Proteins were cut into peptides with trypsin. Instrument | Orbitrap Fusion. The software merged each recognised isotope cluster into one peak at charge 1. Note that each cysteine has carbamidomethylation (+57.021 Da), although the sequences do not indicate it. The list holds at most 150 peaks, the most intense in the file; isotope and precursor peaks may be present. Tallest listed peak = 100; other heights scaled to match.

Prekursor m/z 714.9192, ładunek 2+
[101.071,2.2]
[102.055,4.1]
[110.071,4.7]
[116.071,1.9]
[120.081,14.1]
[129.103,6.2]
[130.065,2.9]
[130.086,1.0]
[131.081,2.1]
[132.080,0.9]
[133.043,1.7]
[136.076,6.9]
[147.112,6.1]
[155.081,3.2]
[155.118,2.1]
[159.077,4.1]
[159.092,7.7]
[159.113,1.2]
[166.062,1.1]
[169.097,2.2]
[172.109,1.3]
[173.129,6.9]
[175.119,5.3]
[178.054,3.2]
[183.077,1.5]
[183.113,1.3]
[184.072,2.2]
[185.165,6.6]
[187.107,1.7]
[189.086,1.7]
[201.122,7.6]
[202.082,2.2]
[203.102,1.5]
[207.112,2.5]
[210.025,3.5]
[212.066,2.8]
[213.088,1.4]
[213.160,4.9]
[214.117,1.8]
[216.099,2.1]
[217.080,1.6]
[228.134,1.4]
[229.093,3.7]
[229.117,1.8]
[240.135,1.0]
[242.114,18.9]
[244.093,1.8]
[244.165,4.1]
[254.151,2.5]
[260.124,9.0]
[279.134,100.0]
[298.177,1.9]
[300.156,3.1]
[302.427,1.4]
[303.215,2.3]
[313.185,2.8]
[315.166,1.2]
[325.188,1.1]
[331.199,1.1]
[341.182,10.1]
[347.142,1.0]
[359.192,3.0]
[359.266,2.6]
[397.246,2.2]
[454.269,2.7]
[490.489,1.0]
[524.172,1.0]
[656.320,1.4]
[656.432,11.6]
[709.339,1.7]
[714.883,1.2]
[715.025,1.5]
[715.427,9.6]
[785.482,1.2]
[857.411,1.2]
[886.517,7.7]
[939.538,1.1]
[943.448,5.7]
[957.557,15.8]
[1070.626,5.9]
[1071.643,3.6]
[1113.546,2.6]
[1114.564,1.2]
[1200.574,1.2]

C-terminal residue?
Lysine, symbol K.

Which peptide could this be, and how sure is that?
SATVLATEPSIVLK
Probability: 99%

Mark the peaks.
102.055 = Imm-E, 129.103 = y1-18, 130.086 = y1-17, 131.081 = a2, 147.112 = y1, 159.077 = b2, 242.114 = b3-18, 260.124 = b3, 298.177 = int(PSI), 331.199 = a4, 341.182 = b4-18, 359.192 = b4, 359.266 = y3, 397.246 = int(PSIV), 454.269 = b5-18, 656.432 = y6, 785.482 = y7, 886.517 = y8, 939.538 = y9-18, 957.557 = y9, 1070.626 = y10